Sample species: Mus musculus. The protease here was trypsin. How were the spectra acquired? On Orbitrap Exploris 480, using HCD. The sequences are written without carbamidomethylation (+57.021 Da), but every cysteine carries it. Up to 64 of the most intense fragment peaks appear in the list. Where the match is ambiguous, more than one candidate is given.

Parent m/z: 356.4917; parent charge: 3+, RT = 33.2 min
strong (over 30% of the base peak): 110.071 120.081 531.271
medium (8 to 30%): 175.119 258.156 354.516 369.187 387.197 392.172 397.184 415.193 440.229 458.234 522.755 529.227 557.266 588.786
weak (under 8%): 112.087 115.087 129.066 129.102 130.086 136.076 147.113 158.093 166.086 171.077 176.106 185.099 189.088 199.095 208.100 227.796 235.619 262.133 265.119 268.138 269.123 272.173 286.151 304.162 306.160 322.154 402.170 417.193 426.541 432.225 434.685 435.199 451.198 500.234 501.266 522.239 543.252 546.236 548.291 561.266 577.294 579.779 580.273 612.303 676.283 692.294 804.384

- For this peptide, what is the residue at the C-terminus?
  Arginine (R).

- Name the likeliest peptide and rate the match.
  EREMAEM[+15.9949]R
How sure: highly likely
Other possibilities: EREM[+15.9949]AEMR - less likely

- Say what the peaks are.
  112.087 [imm. R-NH3], 158.093 [y1-NH3], 175.119 [y1], 199.095 [b3-H2O^2+], 208.100 [b3^2+], 258.156 [a2], 268.138 [b2-H2O], 269.123 [b2-NH3], 286.151 [b2], 322.154 [y2], 387.197 [a3], 397.184 [b3-H2O], 415.193 [b3], 417.193 [int. REM], 451.198 [y3], 458.234 [y4-CH4SO], 522.239 [y4], 546.236 [b4]

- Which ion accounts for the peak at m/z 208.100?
  Identity of m/z 208.100: b3^2+ - the first 3 residues (ERE), charge 2+.

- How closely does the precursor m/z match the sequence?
  The calculated m/z equals 356.4918; accordingly, the error equals -0.3 ppm.

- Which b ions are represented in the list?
  b2, b3 and b4.

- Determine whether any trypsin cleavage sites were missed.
  Missed after R2; count 1.